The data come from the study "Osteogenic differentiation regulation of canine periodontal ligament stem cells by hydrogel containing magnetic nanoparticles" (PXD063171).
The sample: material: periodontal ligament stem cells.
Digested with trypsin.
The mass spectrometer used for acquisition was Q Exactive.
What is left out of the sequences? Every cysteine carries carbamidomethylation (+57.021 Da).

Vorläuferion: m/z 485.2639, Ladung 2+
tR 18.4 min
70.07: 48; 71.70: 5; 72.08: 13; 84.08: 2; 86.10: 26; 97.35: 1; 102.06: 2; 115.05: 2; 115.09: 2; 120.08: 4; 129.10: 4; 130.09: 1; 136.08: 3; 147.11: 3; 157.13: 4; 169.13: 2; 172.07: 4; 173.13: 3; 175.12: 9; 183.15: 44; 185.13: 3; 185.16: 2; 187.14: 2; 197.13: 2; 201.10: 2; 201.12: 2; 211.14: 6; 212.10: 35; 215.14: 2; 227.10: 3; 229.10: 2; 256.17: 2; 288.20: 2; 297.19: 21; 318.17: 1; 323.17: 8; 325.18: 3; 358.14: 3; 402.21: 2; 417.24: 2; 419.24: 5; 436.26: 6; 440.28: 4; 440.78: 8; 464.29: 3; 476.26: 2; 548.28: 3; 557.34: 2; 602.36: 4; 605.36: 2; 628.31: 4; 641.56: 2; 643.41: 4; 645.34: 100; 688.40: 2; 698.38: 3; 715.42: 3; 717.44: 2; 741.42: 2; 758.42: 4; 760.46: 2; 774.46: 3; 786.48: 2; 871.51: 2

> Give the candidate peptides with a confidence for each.
GGPIPEMLR - 0.99

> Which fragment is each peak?
| m/z | ion |
|---|---|
| 70.07 | imm P |
| 86.10 | imm L/I |
| 102.06 | imm E |
| 115.05 | b2 |
| 175.12 | y1 |
| 183.15 | internal-PI-CO |
| 211.14 | internal-PI |
| 212.10 | b3 |
| 227.10 | internal-PE |
| 288.20 | y2 |
| 297.19 | a4 |
| 323.17 | y5^2 |
| 325.18 | b4 |
| 358.14 | internal-PEM |
| 402.21 | y3-NH3 |
| 419.24 | y3 |
| 476.26 | precursor-H2O^2 |
| 548.28 | y4 |
| 628.31 | y5-NH3 |
| 645.34 | y5 |
| 758.42 | y6 |

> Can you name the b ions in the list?
b2, b3 and b4.

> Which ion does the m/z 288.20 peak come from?
The peak at m/z 288.20 is assigned to y2, which represents the last 2 residues (LR), charge 1+.

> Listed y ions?
y1, y2, y3, y4, y5 and y6.